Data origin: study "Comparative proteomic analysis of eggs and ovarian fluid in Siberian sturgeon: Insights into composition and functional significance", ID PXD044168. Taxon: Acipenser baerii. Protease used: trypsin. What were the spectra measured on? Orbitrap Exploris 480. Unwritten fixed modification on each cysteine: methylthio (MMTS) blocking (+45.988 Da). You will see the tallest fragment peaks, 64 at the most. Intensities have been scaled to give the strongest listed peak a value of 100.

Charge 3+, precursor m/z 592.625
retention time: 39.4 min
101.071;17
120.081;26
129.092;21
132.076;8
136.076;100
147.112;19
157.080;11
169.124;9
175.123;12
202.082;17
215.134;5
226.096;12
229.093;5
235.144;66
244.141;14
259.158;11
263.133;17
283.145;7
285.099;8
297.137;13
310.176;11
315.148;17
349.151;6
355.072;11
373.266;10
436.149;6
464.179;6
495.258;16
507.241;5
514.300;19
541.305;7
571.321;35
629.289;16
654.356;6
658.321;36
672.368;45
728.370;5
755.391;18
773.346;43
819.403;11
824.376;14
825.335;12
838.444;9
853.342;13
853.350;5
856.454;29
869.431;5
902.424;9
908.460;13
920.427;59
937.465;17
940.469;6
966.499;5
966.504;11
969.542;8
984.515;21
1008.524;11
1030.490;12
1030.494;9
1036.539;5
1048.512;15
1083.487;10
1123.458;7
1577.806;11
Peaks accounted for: 514.300 y4 | 571.321 y5 | 672.368 y6 | 819.403 y7 | 1048.512 y9 | 202.082 b2 | 629.289 b6 | 654.356 y6-H2O | 856.454 y8-CH4SO | 984.515 y9-CH4SO | 1030.494 y9-H2O | 658.321 y12-NH3^2+ | 101.071 imm Q
Proposed peptides:
1. NSIENAVQTM[+15.9949]TGPLER, 0.90
Molecular formula: C72H122N22O28S
Calculated mass: 1774.8520 Da
Neutral mass: 1774.853 Da
Residues the ladder does not order: N1-S2, I3-A6, Q8-T9, P13-R16